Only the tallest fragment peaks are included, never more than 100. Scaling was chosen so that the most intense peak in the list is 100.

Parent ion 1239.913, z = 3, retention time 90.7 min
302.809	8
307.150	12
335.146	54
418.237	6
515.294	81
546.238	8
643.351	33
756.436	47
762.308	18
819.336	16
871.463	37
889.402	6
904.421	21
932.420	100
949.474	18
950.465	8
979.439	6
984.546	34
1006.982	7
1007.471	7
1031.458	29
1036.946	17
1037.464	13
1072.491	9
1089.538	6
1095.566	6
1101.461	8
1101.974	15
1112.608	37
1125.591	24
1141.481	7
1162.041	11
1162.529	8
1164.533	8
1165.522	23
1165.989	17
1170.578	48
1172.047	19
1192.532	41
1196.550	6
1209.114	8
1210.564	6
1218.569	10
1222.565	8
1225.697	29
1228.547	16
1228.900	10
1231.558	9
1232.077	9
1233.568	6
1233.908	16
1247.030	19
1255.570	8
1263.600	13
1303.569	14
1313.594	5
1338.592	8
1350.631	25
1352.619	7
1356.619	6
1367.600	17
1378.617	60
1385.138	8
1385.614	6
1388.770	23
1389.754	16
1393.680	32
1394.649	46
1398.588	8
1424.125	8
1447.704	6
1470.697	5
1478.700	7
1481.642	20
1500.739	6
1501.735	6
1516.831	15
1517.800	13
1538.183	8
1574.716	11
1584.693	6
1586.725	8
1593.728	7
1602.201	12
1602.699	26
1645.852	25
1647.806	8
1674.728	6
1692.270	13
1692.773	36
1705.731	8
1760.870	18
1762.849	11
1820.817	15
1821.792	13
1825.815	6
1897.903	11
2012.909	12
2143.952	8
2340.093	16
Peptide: unassigned
Observed mass: 3716.717 Da

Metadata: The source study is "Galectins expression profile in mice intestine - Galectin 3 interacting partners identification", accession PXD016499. This one is from Mus musculus. The sample: strain: C57BL/6; material: jejunum enterocytes. Enzyme used for proteolysis: trypsin. Which fragmentation method? HCD.